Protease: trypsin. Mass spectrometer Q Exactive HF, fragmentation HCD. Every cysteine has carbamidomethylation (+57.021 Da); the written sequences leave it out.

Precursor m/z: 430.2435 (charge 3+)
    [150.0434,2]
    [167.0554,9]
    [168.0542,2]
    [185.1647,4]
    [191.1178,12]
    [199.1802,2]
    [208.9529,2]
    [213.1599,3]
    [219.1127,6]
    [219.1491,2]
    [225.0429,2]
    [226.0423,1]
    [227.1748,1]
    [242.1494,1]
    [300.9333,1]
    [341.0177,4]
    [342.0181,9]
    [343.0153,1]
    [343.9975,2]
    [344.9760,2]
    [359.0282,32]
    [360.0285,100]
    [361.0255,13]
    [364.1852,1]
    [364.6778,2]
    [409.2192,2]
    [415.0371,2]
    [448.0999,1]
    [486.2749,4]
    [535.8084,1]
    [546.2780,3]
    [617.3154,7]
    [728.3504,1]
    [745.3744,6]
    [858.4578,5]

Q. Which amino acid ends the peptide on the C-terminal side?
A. Arginine [R].

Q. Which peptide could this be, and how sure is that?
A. AFVLLQAHFSR (confidence 99%)

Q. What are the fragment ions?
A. 409.2192 y3; 546.2780 y4; 617.3154 y5; 745.3744 y6; 858.4578 y7; 486.2749 y8++; 535.8084 y9++; 219.1127 b2; 728.3504 y6-NH3; 364.1852 y6-H2O++; 364.6778 y6-NH3++; 191.1178 a2